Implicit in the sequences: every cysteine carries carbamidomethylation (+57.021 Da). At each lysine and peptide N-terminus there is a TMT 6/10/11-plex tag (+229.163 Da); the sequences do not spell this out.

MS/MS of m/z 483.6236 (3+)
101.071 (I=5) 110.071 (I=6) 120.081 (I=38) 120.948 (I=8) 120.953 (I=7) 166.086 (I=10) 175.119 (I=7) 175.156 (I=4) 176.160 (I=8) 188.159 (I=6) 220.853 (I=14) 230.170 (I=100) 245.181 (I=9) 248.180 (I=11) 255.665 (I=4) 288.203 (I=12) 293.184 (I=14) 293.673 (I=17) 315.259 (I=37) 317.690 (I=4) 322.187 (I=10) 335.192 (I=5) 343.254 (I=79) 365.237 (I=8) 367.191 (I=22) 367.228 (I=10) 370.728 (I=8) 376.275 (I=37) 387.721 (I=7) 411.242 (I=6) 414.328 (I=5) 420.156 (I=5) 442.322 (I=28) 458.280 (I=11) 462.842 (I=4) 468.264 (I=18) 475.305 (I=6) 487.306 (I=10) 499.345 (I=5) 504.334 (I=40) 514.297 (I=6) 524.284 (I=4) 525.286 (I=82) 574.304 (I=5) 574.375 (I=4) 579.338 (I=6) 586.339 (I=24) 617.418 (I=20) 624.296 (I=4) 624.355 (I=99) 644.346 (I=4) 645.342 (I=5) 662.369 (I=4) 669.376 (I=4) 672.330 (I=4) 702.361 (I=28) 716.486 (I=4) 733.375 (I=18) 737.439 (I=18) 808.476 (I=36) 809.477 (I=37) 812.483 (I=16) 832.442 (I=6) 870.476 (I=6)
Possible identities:
- EVQM[+15.9949]VLQK 0.99
Modifications: oxidation on M4
Chemical formula: C58[13C]8H115N13[15N]2O18S
Protein: ATP synthase subunit beta (atpD, A0A6P1ZNR4)
Protein's organism: Oceanidesulfovibrio marinus
Measured neutral mass: 1447.849 Da
Order taken from the database: E1-V2
Explained peaks: 376.28 (y1) | 504.33 (y2) | 617.42 (y3) | 716.49 (y4) | 458.28 (b2) | 586.34 (b3) | 733.38 (b4) | 832.44 (b5) | 487.31 (y2-17) | 669.38 (b4-64) | 101.07 (immonium Q) | 230.17 (intact tag)

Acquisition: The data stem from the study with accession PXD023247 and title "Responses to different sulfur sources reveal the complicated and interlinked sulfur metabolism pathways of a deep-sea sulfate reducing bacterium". organism=Oceanidesulfovibrio marinus. Recorded for this sample: run type: fraction series; strain: CS1; material: cells. Digestion was done with trypsin. Instrument: Q Exactive Plus (fragmentation by HCD).